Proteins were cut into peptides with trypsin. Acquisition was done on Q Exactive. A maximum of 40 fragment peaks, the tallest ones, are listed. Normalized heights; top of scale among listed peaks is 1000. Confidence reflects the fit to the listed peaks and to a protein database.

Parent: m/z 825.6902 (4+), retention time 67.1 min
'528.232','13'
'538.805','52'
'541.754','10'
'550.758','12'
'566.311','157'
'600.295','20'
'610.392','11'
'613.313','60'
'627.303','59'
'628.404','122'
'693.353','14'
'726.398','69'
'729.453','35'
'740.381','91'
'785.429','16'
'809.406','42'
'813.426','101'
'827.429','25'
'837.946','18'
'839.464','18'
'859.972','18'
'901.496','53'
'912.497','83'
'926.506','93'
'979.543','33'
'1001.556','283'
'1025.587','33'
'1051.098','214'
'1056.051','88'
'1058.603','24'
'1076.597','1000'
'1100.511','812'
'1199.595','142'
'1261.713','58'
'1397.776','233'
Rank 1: VPDLSDLSSADVVSLLQYHAIPSYTPIGTLK (prob. 90%)
Chemical formula: C150H239N35O48 | Precursor error: -0.6 ppm | Intensity explained: 81% | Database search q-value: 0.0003 | Neutral mass: 3298.732 Da | Residues the ladder does not order: V1-D6, S9-D11, S14-L15, L16-Y18, H19-A20, S23-Y24, P26-K31
Peak labels:
'528.232','13' int PDLSD
'538.805','52' y10++
'541.754','10' ?
'550.758','12' ?
'566.311','157' ?
'600.295','20' ?
'610.392','11' y6-H2O+
'613.313','60' ?
'627.303','59' b6+
'628.404','122' y6+
'693.353','14' ?
'726.398','69' ?
'729.453','35' y7+
'740.381','91' b7+
'785.429','16' ?
'809.406','42' b8-H2O+
'813.426','101' ?
'827.429','25' b8+
'837.946','18' ?
'839.464','18' ?
'859.972','18' ?
'901.496','53' y16++
'912.497','83' ?
'926.506','93' ?
'979.543','33' y9+
'1001.556','283' y18++
'1025.587','33' ?
'1051.098','214' y19++
'1056.051','88' b20++
'1058.603','24' y10-H2O+
'1076.597','1000' y10+
'1100.511','812' b11+
'1199.595','142' b12+
'1261.713','58' ?
'1397.776','233' y13+